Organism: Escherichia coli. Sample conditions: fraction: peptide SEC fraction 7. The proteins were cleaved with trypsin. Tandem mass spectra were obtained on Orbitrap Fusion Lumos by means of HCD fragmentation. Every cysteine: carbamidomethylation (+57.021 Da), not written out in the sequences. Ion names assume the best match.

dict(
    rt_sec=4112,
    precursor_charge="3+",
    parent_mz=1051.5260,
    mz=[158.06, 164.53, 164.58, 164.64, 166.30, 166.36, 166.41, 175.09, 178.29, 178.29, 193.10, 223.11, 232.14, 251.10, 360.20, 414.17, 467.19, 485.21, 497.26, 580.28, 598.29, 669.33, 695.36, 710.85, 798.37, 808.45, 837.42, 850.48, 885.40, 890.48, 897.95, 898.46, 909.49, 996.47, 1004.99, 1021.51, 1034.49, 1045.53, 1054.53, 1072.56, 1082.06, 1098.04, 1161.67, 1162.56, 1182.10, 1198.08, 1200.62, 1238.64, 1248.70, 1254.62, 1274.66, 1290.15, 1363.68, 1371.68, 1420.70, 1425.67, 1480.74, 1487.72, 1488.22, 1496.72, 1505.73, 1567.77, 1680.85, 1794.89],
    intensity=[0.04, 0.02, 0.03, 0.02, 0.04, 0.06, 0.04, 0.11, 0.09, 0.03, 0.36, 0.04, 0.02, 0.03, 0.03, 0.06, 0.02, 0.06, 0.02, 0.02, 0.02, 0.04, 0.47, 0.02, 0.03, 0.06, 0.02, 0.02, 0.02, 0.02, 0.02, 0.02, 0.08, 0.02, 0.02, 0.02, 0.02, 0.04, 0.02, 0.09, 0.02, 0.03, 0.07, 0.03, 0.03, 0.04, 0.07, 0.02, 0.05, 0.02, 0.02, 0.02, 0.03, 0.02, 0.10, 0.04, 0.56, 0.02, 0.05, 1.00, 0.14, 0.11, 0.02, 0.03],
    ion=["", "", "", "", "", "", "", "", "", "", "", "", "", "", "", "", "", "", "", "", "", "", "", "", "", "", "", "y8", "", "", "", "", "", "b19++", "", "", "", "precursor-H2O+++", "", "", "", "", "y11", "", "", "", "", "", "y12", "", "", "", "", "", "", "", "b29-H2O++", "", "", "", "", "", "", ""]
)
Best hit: FTDAQGNQHEGIITSGTFSPTLGYSIALAR - 0.60 or anything else - 0.40
Precursor neutral mass: 3151.556 Da